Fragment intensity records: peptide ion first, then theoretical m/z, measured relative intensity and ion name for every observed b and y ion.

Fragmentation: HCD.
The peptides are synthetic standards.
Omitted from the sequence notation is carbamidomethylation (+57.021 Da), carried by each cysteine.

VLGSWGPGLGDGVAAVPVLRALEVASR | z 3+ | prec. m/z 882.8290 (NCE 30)
175.119:9% [y1]
213.160:28% [b2]
270.181:14% [b3]
357.213:17% [b4]
432.257:10% [y4]
543.293:7% [b5]
600.314:7% [b6]
605.867:21% [y11(2+)]
690.920:10% [y13(2+)]
726.438:29% [y14(2+)]
754.388:3% [b8]
775.972:5% [y15(2+)]
804.483:74% [y16(2+)]
861.997:16% [y17(2+)]
867.472:7% [b9]
890.507:100% [y18(2+)]
947.049:17% [y19(2+)]
975.560:17% [y20(2+)]
1024.087:95% [y21(2+)]
1043.594:3% [b22(2+)]
1052.597:93% [y22(2+)]
1189.153:3% [y24(2+)]
1217.664:12% [y25(2+)]

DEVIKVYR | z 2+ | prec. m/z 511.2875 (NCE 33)
175.119:12% [y1]
245.077:100% [b2]
283.176:7% [y4(2+)]
338.182:13% [y2]
339.719:11% [y5(2+)]
344.145:41% [b3]
389.253:24% [y6(2+)]
437.251:39% [y3]
453.774:12% [y7(2+)]
457.229:3% [b4]
565.346:97% [y4]
678.430:97% [y5]
684.393:3% [b6]
777.498:33% [y6]

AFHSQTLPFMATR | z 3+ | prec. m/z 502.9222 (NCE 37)
175.119:20% [y1]
276.167:4% [y2]
347.204:15% [y3]
356.172:18% [b3]
361.686:16% [y6(2+)]
443.204:9% [b4]
478.244:47% [y4]
571.262:10% [b5]
625.313:47% [y5]
672.310:17% [b6]
722.365:100% [y6]
785.394:3% [b7]

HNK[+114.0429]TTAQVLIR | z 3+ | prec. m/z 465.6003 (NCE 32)
175.119:26% [y1]
201.147:2% [y3(2+)]
250.681:1% [y4(2+)]
252.109:17% [b2]
288.203:23% [y2]
298.151:3% [b4(2+)]
314.711:2% [y5(2+)]
348.675:5% [b5(2+)]
384.193:6% [b6(2+)]
401.287:79% [y3]
448.223:5% [b7(2+)]
494.247:7% [b3]
497.757:2% [b8(2+)]
500.355:100% [y4]
595.295:10% [b4]
628.414:76% [y5]
696.342:8% [b5]
699.451:37% [y6]
767.379:11% [b6]
800.499:15% [y7]
895.438:7% [b7]
901.547:6% [y8]
994.506:1% [b8]

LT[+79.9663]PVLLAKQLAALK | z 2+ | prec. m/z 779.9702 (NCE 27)
147.113:4% [y1]
260.197:4% [y2]
295.105:2% [b2]
331.234:4% [y3]
402.271:3% [y4]
491.227:4% [b4]
515.355:2% [y5]
534.861:3% [y10(2+)]
604.311:1% [b5]
632.921:100% [y12(2+)]
643.414:4% [y6]
723.428:3% [y13(2+)]
771.509:6% [y7]
842.546:13% [y8]
955.630:13% [y9]
1068.714:13% [y10]
1167.782:2% [y11]
1228.707:2% [b11]
1264.835:6% [y12]
1299.744:2% [b12]
1412.828:1% [b13]